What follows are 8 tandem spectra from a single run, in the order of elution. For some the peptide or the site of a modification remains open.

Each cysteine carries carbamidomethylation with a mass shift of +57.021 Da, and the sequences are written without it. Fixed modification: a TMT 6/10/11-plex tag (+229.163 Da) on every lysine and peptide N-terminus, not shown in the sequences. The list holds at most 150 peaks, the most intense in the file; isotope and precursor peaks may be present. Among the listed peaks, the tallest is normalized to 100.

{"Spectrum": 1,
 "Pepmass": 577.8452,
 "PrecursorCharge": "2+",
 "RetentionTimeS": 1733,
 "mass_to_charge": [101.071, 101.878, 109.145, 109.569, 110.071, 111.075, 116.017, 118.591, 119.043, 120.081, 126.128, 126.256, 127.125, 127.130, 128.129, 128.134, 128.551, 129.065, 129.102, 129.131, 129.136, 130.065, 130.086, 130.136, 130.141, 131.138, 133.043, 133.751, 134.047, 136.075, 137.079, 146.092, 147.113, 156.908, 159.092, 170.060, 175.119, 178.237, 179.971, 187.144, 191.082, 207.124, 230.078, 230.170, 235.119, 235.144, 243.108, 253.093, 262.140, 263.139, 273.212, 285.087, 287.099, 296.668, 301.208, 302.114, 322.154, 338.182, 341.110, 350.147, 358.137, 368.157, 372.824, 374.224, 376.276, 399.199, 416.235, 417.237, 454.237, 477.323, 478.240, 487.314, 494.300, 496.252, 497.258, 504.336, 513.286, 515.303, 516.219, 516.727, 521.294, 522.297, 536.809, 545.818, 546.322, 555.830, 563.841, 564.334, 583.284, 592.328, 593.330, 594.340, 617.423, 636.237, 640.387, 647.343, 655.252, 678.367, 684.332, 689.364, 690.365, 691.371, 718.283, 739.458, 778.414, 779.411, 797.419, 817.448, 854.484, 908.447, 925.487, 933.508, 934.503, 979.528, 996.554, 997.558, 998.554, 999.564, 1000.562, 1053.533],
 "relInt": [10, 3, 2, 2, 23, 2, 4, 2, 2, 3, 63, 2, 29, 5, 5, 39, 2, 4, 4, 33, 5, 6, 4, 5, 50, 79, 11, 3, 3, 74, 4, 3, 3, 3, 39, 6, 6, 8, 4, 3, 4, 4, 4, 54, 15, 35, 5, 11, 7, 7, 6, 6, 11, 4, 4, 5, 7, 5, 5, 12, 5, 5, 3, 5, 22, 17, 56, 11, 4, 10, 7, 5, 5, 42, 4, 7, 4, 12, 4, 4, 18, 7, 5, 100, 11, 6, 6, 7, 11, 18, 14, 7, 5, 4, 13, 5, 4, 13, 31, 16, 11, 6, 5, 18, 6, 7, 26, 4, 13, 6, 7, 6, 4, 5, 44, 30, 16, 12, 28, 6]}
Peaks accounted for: nothing assigned
Possible peptides: not identified

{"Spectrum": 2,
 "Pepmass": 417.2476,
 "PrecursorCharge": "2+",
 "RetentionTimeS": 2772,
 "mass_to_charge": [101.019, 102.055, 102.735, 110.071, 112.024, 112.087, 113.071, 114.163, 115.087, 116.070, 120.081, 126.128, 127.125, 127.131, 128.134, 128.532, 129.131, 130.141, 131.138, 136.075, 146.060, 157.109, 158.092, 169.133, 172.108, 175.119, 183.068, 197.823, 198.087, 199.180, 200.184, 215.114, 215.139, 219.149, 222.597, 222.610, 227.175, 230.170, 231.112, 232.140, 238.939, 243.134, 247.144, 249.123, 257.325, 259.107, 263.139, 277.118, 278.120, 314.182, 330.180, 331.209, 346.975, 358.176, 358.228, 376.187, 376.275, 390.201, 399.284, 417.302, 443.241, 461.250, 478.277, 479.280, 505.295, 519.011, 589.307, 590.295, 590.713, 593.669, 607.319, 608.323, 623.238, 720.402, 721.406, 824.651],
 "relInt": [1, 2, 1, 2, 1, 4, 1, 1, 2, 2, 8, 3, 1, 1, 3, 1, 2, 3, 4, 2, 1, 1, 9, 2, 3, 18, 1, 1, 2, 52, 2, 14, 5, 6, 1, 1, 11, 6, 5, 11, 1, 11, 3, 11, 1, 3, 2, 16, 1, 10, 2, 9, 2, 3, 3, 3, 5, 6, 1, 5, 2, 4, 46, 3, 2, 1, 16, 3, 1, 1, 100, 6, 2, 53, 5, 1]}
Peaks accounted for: nothing assigned
Possible peptides: unassigned

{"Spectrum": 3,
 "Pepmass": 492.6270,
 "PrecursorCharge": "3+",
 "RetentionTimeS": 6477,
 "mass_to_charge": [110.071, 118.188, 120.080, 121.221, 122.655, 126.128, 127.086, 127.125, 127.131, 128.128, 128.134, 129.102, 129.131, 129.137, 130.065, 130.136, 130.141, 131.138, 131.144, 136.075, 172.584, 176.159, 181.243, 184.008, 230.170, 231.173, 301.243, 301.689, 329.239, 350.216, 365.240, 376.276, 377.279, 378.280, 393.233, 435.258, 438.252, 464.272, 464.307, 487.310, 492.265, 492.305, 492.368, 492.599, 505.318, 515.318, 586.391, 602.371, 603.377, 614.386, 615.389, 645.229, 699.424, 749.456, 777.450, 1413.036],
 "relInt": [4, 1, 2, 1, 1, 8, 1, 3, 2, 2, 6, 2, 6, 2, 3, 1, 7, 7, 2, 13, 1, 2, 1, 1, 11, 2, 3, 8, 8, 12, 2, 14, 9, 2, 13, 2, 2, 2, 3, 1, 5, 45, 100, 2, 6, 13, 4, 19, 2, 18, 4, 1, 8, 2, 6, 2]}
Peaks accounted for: nothing assigned
Possible peptides: not identified

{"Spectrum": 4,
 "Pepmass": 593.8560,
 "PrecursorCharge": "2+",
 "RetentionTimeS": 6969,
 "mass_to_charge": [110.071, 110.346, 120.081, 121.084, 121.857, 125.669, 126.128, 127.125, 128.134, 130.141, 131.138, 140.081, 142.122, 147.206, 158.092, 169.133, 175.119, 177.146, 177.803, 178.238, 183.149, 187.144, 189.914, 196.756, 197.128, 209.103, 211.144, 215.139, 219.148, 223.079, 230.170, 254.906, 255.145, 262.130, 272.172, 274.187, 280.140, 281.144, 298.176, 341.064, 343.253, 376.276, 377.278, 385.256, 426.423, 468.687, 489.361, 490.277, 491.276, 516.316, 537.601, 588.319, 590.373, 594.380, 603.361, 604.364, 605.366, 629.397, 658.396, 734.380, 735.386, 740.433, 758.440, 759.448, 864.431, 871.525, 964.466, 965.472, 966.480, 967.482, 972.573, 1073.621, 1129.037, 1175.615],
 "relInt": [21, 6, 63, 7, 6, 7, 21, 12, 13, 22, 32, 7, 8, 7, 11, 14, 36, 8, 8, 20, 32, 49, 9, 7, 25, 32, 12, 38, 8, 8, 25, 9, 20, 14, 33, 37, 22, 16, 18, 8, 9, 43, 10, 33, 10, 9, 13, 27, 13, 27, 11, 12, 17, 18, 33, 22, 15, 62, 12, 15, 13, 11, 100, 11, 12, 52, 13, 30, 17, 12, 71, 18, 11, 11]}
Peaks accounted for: nothing assigned
Possible peptides: no reliable match

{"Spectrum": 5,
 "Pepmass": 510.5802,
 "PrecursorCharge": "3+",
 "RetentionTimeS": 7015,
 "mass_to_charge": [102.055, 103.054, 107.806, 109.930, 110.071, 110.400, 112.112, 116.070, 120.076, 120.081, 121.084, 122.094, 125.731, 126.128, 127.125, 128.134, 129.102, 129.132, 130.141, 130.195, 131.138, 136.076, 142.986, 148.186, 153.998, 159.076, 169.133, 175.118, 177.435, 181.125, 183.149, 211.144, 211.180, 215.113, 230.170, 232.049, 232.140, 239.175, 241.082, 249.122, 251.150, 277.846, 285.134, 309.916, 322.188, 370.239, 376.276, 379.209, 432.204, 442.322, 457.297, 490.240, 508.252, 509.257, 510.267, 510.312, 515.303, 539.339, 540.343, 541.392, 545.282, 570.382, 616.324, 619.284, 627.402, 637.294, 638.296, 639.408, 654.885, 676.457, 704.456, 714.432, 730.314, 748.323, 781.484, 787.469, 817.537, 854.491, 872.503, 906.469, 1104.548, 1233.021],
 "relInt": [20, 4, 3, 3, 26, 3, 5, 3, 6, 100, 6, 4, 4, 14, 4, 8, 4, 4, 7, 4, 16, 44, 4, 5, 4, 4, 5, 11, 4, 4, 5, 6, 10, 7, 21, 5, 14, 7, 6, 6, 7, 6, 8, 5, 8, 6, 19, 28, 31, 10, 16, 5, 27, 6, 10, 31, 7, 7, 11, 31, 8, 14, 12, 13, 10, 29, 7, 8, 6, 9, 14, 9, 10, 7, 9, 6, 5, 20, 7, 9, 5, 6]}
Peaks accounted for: nothing assigned
Possible peptides: unknown

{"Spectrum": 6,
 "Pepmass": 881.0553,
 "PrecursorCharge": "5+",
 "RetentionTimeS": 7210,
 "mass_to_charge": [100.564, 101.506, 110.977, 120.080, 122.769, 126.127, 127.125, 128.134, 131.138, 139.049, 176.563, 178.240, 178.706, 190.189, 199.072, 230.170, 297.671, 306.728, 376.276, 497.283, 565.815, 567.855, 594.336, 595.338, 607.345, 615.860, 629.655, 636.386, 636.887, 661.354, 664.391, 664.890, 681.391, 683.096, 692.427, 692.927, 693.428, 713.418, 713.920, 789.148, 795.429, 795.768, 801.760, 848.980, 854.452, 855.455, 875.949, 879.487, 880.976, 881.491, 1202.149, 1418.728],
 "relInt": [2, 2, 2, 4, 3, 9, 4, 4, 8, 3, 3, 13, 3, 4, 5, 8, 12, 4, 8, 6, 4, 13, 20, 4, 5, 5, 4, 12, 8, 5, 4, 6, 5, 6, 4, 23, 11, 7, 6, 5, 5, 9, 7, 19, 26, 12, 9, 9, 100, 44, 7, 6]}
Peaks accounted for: nothing assigned
Possible peptides: no reliable match

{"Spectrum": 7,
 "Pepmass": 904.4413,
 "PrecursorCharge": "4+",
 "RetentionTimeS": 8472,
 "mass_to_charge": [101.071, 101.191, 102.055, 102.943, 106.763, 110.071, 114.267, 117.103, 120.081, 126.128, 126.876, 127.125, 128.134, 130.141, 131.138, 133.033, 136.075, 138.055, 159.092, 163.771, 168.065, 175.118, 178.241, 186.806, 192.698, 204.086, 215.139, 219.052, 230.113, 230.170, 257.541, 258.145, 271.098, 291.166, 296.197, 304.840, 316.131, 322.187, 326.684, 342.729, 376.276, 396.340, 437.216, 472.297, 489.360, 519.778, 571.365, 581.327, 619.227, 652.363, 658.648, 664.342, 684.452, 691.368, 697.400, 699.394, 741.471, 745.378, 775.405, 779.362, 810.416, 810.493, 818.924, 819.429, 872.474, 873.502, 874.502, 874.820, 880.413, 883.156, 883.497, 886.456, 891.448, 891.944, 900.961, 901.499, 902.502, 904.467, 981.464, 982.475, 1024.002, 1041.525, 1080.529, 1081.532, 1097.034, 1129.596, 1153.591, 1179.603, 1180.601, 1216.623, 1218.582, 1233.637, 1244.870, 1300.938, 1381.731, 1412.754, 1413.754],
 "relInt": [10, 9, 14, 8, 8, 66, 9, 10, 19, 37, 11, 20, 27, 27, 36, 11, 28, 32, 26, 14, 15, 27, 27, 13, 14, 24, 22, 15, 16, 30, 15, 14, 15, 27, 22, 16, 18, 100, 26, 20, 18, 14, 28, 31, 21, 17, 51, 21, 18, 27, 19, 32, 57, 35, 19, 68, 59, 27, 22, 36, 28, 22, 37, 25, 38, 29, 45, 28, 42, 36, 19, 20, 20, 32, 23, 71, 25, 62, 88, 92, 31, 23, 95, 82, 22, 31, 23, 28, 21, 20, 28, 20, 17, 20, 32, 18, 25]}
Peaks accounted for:
175.12  y1 +R
322.19  y2 +F
437.22  y3 +D
664.34  y5 +NL
779.36  y6 +D
880.41  y7 +T
981.46  y8 +T
1080.53  y9 +V
1179.60  y10 +V
472.30  b2 +LE
571.37  b3 +V
684.45  b4 +L
741.47  b5 +G
901.50  b6 +C
1129.60  b8 +PM
1216.62  b9 +S
1412.75  b11 +PV
775.41  b12 2+ +H
818.92  b13 2+ +S
891.45  b14-H2O 2+
873.50  a6
230.11  TQ internal
316.13  PMS internal
101.07  Q immonium
102.06  E immonium
110.07  H immonium
120.08  F immonium
136.08  Y immonium
230.17  tag ion
126.13  tag reporter
127.13  tag reporter
128.13  tag reporter
130.14  tag reporter
131.14  tag reporter
819.43  b13 2+ M+1
874.50  a6 M+1
891.94  b14-H2O 2+ M+1
902.50  b6 M+1
982.48  y8 M+1
1081.53  y9 M+1
1180.60  y10 M+1
1413.75  b11 M+1
Possible peptides:
1. LEVLGCPMSPVHSYYTQNEVVTTDNLDFR selected as M+1, probability 0.90
Modifications: only the fixed ones | Formula: C156[13C]4H246N39[15N]O51S2 | Calculated mass: 3612.7432 Da | Share of listed intensity explained: 57%

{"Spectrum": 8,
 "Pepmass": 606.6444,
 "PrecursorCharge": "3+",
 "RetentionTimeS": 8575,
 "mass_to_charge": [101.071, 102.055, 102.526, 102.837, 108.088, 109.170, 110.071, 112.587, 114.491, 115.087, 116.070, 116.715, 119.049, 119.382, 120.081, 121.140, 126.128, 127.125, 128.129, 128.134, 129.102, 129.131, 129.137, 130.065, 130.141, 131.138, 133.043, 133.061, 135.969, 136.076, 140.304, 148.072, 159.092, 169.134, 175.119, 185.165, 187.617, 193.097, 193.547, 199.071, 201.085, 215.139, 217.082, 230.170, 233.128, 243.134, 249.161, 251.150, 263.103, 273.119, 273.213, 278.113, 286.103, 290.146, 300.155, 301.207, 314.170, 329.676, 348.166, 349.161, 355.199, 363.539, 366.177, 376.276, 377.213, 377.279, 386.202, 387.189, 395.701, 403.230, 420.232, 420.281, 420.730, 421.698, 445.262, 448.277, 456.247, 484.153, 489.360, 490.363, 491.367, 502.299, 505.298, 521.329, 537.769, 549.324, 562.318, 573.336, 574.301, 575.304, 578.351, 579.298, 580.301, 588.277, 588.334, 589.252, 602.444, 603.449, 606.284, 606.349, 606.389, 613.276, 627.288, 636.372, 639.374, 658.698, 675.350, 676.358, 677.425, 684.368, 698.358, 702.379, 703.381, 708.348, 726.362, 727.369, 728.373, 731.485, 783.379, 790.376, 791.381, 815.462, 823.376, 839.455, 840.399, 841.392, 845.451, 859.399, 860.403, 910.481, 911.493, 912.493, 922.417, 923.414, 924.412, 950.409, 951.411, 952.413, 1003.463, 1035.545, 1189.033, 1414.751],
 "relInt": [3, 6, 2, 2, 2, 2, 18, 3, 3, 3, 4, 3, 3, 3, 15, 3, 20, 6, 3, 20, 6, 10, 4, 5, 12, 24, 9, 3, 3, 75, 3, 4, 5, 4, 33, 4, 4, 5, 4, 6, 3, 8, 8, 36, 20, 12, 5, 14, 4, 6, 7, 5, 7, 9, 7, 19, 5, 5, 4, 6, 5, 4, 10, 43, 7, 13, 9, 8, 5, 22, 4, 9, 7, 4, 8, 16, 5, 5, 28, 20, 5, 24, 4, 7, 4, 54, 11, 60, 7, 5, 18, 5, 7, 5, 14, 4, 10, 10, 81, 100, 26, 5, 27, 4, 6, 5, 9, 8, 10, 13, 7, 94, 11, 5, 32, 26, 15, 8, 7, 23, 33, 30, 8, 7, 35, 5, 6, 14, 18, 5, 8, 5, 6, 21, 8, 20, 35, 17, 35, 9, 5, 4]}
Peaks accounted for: nothing assigned
Possible peptides: not identified
Some peaks fit a peptide that may have been co-isolated: YDAFLASESLIK (3+), giving y1 376.28, y2 489.36, b3 579.30, y3 602.44, b4 726.36, b5 839.46, b6 910.48

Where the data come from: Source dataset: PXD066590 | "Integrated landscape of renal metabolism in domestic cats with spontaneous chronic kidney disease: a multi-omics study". Organism(s): Felis catus. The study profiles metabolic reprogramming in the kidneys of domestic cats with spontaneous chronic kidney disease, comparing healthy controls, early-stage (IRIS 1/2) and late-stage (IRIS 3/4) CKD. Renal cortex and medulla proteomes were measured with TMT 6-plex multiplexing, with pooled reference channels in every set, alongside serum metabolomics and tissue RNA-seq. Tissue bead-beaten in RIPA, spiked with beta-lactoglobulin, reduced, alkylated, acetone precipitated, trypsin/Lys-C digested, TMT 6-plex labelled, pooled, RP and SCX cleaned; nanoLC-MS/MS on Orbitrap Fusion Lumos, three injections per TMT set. Conditions of this sample: material: kidney medulla. Enzyme: trypsin. The peptides were measured on Orbitrap Fusion Lumos.